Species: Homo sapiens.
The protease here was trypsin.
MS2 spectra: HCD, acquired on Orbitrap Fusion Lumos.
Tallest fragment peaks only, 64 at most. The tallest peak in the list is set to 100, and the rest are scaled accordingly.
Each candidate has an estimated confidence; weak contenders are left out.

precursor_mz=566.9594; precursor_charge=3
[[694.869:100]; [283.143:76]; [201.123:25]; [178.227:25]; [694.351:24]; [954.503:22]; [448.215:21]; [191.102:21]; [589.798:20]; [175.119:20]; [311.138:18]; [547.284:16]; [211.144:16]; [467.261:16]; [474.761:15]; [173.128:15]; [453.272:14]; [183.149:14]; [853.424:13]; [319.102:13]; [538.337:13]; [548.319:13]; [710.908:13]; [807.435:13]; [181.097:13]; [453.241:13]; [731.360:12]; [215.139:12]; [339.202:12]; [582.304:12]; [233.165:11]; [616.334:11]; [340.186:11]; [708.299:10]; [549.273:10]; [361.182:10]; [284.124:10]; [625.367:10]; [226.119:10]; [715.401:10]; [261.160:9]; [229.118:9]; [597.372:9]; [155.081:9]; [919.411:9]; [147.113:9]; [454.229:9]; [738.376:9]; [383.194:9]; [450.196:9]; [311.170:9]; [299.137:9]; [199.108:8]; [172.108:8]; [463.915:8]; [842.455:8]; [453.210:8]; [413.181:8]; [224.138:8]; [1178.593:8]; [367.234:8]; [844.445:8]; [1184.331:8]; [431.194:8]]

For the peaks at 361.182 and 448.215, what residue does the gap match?
For a gap of 87.033, the match is serine (S), with residue mass 87.032.

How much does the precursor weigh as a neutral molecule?
The expression (m/z − 1.00728) × 3 evaluates to 1697.856 Da.

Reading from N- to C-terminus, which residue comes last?
Arginine, i.e. R.

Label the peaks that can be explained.
m/z 694.869: y12^2
m/z 283.143: a2
m/z 694.351: y6
m/z 954.503: y8
m/z 448.215: y4
m/z 589.798: y10^2
m/z 175.119: y1
m/z 311.138: b2
m/z 547.284: y5
m/z 807.435: y7
m/z 181.097: y3^2
m/z 582.304: internal-PLSHF
m/z 361.182: y3
m/z 1178.593: y10

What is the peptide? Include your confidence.
YFPLSHFLFVSGER
Conf.: 99%
Close rivals: n/a